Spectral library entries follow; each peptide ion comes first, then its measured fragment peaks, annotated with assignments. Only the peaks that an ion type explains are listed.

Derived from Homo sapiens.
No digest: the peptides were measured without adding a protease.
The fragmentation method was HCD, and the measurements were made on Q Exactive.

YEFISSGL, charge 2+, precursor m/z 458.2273
84.045,8 [immonium E-H2O] 86.097,100 [immonium L/I] 120.081,11 [immonium F] 132.102,43 [y1] 136.076,13 [immonium Y]
189.123,25 [y2] 265.118,7 [a2] 276.154,4 [y3] 293.113,22 [b2] 440.181,14 [b3]
Reliability: very likely, 95%

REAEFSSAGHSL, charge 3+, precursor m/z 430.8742
102.055,14 [immonium E] 110.072,28 [immonium H] 120.081,100 [immonium F] 131.082,4 [SA-CO internal] 132.102,18 [y1]
147.077,4 [SS-CO internal] 159.076,5 [SA internal] 175.073,3 [SS internal] 195.088,10 [GH internal] 201.124,4 [y2-H2O]
219.135,9 [y2] 266.125,5 [AGH internal] 286.149,7 [b2] 329.194,4 [a3] 353.156,12 [SAGH internal]
356.193,6 [y3] 357.188,17 [b3] 395.204,11 [y4-H2O] 413.214,19 [y4] 458.236,11 [a4]
466.239,4 [y5-H2O] 484.252,20 [y5] 486.231,94 [b4] 553.273,9 [y6-H2O] 571.284,24 [y6]
605.304,13 [a5] 633.299,35 [b5] 640.304,4 [y7-H2O] 658.316,13 [y7] 702.318,10 [b6-H2O]
720.332,7 [b6] 789.350,4 [b7-H2O]
Reliability: near certain, 99%

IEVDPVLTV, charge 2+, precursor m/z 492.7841
70.066,9 [immonium P] 72.082,23 [immonium V] 74.061,17 [immonium T] 84.045,4 [immonium E-H2O] 86.097,100 [immonium L/I]
102.055,11 [immonium E] 118.087,10 [y1] 169.134,5 [PV-CO internal] 197.129,8 [PV internal] 201.124,4 [y2-H2O]
215.139,44 [a2] 219.134,28 [y2] 243.134,56 [b2] 310.213,7 [PVL internal] 312.155,4 [VDP internal]
314.207,3 [a3] 425.240,2 [DPVL internal] 510.331,3 [y5-H2O] 554.281,6 [b5] 625.350,3 [y6-H2O]
653.350,15 [b6] 724.425,2 [y7-H2O] 766.433,5 [b7]
Reliability: near certain, 99%

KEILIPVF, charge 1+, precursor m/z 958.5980
70.066,3 [immonium P] 72.081,2 [immonium V] 84.081,19 [immonium K-NH3] 86.097,8 [immonium L/I] 120.081,2 [immonium F]
197.129,4 [PV internal] 227.175,4 [IL internal] 243.135,2 [EI internal] 258.145,8 [b2] 310.213,1 [IPV internal]
340.259,3 [ILI internal] 343.234,2 [a3] 356.218,5 [EIL internal] 362.207,11 [y3] 371.229,17 [b3]
456.319,4 [a4] 466.303,2 [b4-H2O] 469.302,2 [EILI internal] 475.292,4 [y4] 484.313,24 [b4]
569.402,26 [a5] 579.386,6 [b5-H2O] 580.374,3 [b5-NH3] 597.397,100 [b5] 694.451,2 [b6]
793.518,6 [b7]
Reliability: near certain, 99%

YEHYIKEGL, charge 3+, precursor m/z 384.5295
84.045,7 [immonium E-H2O] 84.081,15 [immonium K-NH3] 86.097,65 [immonium L/I] 102.055,7 [immonium E] 110.072,14 [immonium H]
132.102,15 [y1] 136.076,100 [immonium Y] 189.124,4 [y2] 412.162,8 [b3-H2O] 430.172,11 [b3]
430.237,8 [y7 2+] 446.262,17 [y4] 485.753,23 [y8-H2O 2+] 494.760,16 [y8 2+] 534.292,4 [YIKE internal]
559.345,9 [y5] 722.408,13 [y6]
Reliability: near certain, 99%

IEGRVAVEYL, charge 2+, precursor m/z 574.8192
84.045,10 [immonium E-H2O] 86.097,99 [immonium L/I] 102.055,14 [immonium E] 132.102,43 [y1] 136.076,98 [immonium Y]
201.124,3 [VE-CO internal] 215.139,14 [a2] 229.119,6 [VE internal] 243.134,16 [b2] 265.119,6 [EY-CO internal]
293.113,5 [EY internal] 295.165,37 [y2] 427.740,7 [b8 2+] 626.363,10 [b6] 697.436,6 [a7]
725.430,24 [b7] 826.478,9 [a8] 854.473,100 [b8] 906.505,15 [y8] 989.547,5 [a9]
1017.538,25 [b9] 1035.548,7 [y9]
Reliability: near certain, 99%